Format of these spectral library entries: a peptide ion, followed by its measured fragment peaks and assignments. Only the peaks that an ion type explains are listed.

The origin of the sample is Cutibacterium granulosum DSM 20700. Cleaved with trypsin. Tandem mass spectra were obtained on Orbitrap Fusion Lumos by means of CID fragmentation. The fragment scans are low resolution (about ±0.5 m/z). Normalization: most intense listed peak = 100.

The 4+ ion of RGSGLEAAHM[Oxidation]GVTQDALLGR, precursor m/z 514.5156
Peak: 175.07, Intensity: 6 [y1]
Peak: 232.15, Intensity: 39 [y2]
Peak: 345.22, Intensity: 100 [y3]
Peak: 386.72, Intensity: 8 [y7++]
Peak: 437.37, Intensity: 6 [y8++]
Peak: 458.31, Intensity: 82 [y4]
Peak: 459.28, Intensity: 24 [y4 M+1]
Peak: 486.33, Intensity: 37 [y14+++]
Peak: 529.33, Intensity: 20 [y5]
Peak: 530.34, Intensity: 8 [y5 M+1]
Peak: 571.29, Intensity: 40 [b17+++]
Peak: 592.04, Intensity: 64 [b12++]
Peak: 642.58, Intensity: 21 [b13++]
Peak: 644.44, Intensity: 33 [y6]
Peak: 645.47, Intensity: 12 [y6 M+1]
Peak: 706.74, Intensity: 9 [b14++]
Peak: 754.42, Intensity: 19 [y7-H2O]
Peak: 764.09, Intensity: 17 [b15++]
Peak: 799.71, Intensity: 30 [b16++]
Peak: 856.13, Intensity: 12 [b17++]
Reliability: firm, 99%

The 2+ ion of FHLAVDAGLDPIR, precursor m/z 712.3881
Peak: 285.13, Intensity: 100 [b2]
Peak: 385.24, Intensity: 70 [y3]
Peak: 386.29, Intensity: 14 [y3 M+1]
Peak: 398.26, Intensity: 79 [b3]
Peak: 399.18, Intensity: 18 [b3 M+1]
Peak: 451.18, Intensity: 11 [b4-H2O]
Peak: 469.30, Intensity: 29 [b4]
Peak: 500.25, Intensity: 24 [y4]
Peak: 568.36, Intensity: 63 [b5]
Peak: 613.37, Intensity: 16 [y5]
Peak: 670.41, Intensity: 26 [y6]
Peak: 683.33, Intensity: 40 [b6]
Peak: 684.30, Intensity: 12 [b6 M+1]
Peak: 703.67, Intensity: 43 [precursor-H2O++]
Peak: 741.57, Intensity: 27 [y7]
Peak: 754.41, Intensity: 27 [b7]
Peak: 755.47, Intensity: 13 [b7 M+1]
Peak: 811.41, Intensity: 10 [b8]
Peak: 856.47, Intensity: 66 [y8]
Peak: 857.57, Intensity: 26 [y8 M+1]
Peak: 955.55, Intensity: 55 [y9]
Peak: 956.57, Intensity: 15 [y9 M+1]
Peak: 1026.58, Intensity: 82 [y10]
Peak: 1027.63, Intensity: 43 [y10 M+1]
Peak: 1039.58, Intensity: 55 [b10]
Peak: 1040.51, Intensity: 15 [b10 M+1]
Peak: 1139.70, Intensity: 90 [y11]
Peak: 1140.67, Intensity: 49 [y11 M+1]
Reliability: firm, 99%

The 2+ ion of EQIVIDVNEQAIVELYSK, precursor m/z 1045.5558
Peak: 353.26, Intensity: 36 [b3-H2O]
Peak: 397.24, Intensity: 45 [y3]
Peak: 510.32, Intensity: 51 [y4]
Peak: 639.43, Intensity: 100 [y5]
Peak: 640.33, Intensity: 43 [y5 M+1]
Peak: 698.42, Intensity: 47 [b6]
Peak: 738.32, Intensity: 62 [y6]
Peak: 739.39, Intensity: 32 [y6 M+1]
Peak: 797.39, Intensity: 43 [b7]
Peak: 917.07, Intensity: 30 [y16++]
Peak: 922.65, Intensity: 27 [y8]
Peak: 1179.74, Intensity: 30 [y10]
Peak: 1221.72, Intensity: 32 [b11-H2O]
Peak: 1239.70, Intensity: 38 [b11]
Peak: 1293.80, Intensity: 58 [y11]
Peak: 1294.71, Intensity: 58 [y11 M+1]
Peak: 1392.82, Intensity: 54 [y12]
Peak: 1434.85, Intensity: 40 [b13-NH3]
Peak: 1435.77, Intensity: 31 [b13-NH3 M+1]
Peak: 1451.81, Intensity: 31 [b13]
Peak: 1507.94, Intensity: 49 [y13]
Peak: 1580.83, Intensity: 44 [b14]
Peak: 1621.02, Intensity: 56 [y14]
Reliability: firm, 99%

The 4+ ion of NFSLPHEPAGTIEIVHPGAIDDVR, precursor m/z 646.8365
Peak: 234.14, Intensity: 93 [a2]
Peak: 262.13, Intensity: 71 [b2]
Peak: 274.16, Intensity: 93 [y2]
Peak: 331.18, Intensity: 27 [b3-H2O]
Peak: 444.27, Intensity: 27 [b4-H2O]
Peak: 661.12, Intensity: 97 [y12++]
Peak: 708.54, Intensity: 100 [y20+++ or y13-H2O++]
Peak: 709.22, Intensity: 75 [y13-NH3++]
Peak: 746.45, Intensity: 69 [y21+++]
Peak: 769.29, Intensity: 62 [y22-H2O+++]
Peak: 842.44, Intensity: 14 [y8]
Reliability: firm, 99%

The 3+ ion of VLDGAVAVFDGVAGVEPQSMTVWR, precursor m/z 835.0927
Peak: 361.22, Intensity: 40 [y2]
Peak: 385.37, Intensity: 20 [b4]
Peak: 502.90, Intensity: 61 [y8++]
Peak: 555.34, Intensity: 27 [b6]
Peak: 561.36, Intensity: 32 [y4]
Peak: 626.42, Intensity: 27 [b7]
Peak: 686.15, Intensity: 33 [b15++]
Peak: 725.53, Intensity: 78 [b8]
Peak: 779.32, Intensity: 29 [y6]
Peak: 872.40, Intensity: 19 [b9]
Peak: 890.12, Intensity: 29 [y16++]
Peak: 930.51, Intensity: 21 [y17-H2O++]
Peak: 1004.56, Intensity: 100 [y8]
Peak: 1005.48, Intensity: 39 [y8 M+1]
Peak: 1133.61, Intensity: 27 [y9]
Peak: 1143.61, Intensity: 30 [b12]
Peak: 1214.72, Intensity: 30 [b13]
Peak: 1499.90, Intensity: 19 [b16]
Peak: 1500.81, Intensity: 22 [b16 M+1]
Reliability: firm, 99%

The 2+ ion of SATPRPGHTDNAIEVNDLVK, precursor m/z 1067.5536
Peak: 588.43, Intensity: 16 [y5]
Peak: 687.51, Intensity: 25 [y6]
Peak: 724.66, Intensity: 22 [b14++]
Peak: 816.49, Intensity: 31 [y7]
Peak: 888.55, Intensity: 21 [b9-NH3]
Peak: 945.40, Intensity: 94 [b18++]
Peak: 994.85, Intensity: 53 [b19++]
Peak: 1020.57, Intensity: 100 [b10]
Peak: 1021.59, Intensity: 50 [b10 M+1]
Peak: 1114.71, Intensity: 51 [y10]
Peak: 1318.74, Intensity: 54 [b13]
Peak: 1546.91, Intensity: 30 [b15]
Peak: 1547.77, Intensity: 18 [b15 M+1]
Peak: 1776.01, Intensity: 34 [b17]
Peak: 1776.86, Intensity: 17 [b17 M+1]
Reliability: firm, 98%